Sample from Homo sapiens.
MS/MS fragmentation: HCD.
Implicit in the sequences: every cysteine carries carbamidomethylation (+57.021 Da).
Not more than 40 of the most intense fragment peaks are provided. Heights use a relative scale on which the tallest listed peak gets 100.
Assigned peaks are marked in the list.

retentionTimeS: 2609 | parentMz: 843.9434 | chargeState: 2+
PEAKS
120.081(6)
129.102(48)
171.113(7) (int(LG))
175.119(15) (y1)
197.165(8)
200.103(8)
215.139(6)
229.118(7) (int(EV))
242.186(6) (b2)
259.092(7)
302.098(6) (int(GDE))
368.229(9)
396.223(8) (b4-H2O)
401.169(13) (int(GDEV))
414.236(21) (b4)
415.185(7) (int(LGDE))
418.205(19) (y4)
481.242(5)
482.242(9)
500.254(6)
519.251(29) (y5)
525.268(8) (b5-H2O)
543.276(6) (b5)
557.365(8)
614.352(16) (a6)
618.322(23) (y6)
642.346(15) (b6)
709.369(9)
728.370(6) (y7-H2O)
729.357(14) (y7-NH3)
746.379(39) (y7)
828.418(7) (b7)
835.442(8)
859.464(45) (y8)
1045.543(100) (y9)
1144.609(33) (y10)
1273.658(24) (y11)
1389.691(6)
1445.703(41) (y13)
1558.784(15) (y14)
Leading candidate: KLGDEVWLQVTGGER 0.99
Mods: none
Intensity explained: 79%
Observed mass: 1685.872 Da
Stretches of unproven order: G3-D4, G12-E14